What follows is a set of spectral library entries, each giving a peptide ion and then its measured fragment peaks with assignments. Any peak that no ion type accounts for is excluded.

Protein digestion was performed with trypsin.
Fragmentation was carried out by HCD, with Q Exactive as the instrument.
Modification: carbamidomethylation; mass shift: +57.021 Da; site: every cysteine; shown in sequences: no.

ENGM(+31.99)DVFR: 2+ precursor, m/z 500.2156
102.055, 41 <a1>
112.088, 5 <R-NH3 immonium>
120.081, 38 <F immonium>
158.093, 13 <y1-NH3>
175.119, 92 <y1>
226.083, 43 <b2-H2O>
244.093, 7 <b2>
283.105, 16 <b3-H2O>
305.161, 20 <y2-NH3>
322.188, 100 <y2>
336.086, 14 <int(GM(+31.99)D)>
421.257, 55 <y3>
536.284, 85 <y4>
699.309, 17 <y5>
756.334, 92 <y6>
870.371, 5 <y7>
Estimated confidence: strong, 90%

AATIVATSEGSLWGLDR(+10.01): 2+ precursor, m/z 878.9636
185.127, 47 <y1>
187.144, 33 <int(TI-CO)>
215.140, 13 <int(TI)>
226.119, 72 <b3-H2O>
244.129, 80 <b3>
329.220, 9 <a4>
339.204, 51 <b4-H2O>
357.215, 45 <b4>
385.245, 8 <int(ATIV)>
438.273, 12 <b5-H2O>
456.281, 12 <b5>
470.259, 15 <y4>
509.311, 12 <b6-H2O>
656.339, 10 <y5>
913.476, 48 <y8>
1042.510, 31 <y9>
1129.544, 48 <y10>
1301.632, 100 <y12>
1400.712, 57 <y13>
Estimated confidence: very strong, 99%

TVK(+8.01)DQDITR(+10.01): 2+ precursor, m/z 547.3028
101.072, 11 <Q immonium>
173.129, 100 <a2>
185.128, 63 <y1>
201.124, 10 <b2>
399.258, 9 <y3>
438.231, 10 <y7-H2O++>
447.244, 68 <y7++>
642.344, 16 <y5>
757.374, 56 <y6>
893.486, 46 <y7>
Estimated confidence: very strong, 99%